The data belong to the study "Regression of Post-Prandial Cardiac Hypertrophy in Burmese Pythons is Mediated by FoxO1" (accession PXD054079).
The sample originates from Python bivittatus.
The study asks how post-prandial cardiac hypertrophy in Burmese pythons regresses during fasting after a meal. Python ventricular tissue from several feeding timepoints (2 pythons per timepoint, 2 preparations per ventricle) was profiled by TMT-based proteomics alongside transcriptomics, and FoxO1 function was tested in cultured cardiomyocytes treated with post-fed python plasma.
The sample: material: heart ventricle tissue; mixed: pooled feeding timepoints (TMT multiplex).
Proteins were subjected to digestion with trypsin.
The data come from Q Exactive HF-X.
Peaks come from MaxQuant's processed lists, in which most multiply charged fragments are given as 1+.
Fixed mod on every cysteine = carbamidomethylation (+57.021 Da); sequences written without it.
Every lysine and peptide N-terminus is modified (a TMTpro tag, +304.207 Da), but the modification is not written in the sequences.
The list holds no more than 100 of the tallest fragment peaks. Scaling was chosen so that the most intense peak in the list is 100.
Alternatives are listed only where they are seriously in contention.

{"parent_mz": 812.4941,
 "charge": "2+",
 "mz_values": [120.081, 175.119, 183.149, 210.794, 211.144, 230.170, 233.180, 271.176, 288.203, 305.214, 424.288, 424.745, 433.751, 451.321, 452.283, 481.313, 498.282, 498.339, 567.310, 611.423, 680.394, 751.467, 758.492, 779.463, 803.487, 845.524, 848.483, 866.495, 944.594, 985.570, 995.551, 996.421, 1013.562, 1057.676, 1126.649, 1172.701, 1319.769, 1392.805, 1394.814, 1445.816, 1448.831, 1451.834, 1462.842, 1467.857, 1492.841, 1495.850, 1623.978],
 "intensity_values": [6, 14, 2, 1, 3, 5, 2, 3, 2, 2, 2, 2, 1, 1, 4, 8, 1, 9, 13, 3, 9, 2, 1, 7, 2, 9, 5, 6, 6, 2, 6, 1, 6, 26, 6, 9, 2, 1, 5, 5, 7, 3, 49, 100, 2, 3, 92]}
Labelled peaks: immonium F 120.08, y1 175.12, y2-NH3 271.18, y2 288.20, cleaved tag 305.21, a1 424.29, b1 452.28, y4-NH3 481.31, y4 498.34, b2 567.31, y5 611.42, b3 680.39, a4 751.47, y6 758.49, b4 779.46, p-H2O 2+ 803.49, y7 845.52, b5-H2O 848.48, b5 866.50, y8 944.59, a6 985.57, b6-H2O 995.55, b6 1013.56, y9 1057.68, b7 1126.65, y10 1172.70, p 1623.98
Matches:
* FDLVSFIPLLR, almost certain, 99%
Modified residues: only the fixed ones
Elemental formula: C73[13C]7H127N15[15N]2O18
Precursor error: +1.0 ppm
Share of listed intensity explained: 57%
Cleavages seen: 9 of 10
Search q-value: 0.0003
From protein: Protein VAC14 homolog isoform X1 (LOC103054453, A0A9F5N0Q7)
Residues: 94-104
Order not fixed by the main ion series: P8-L9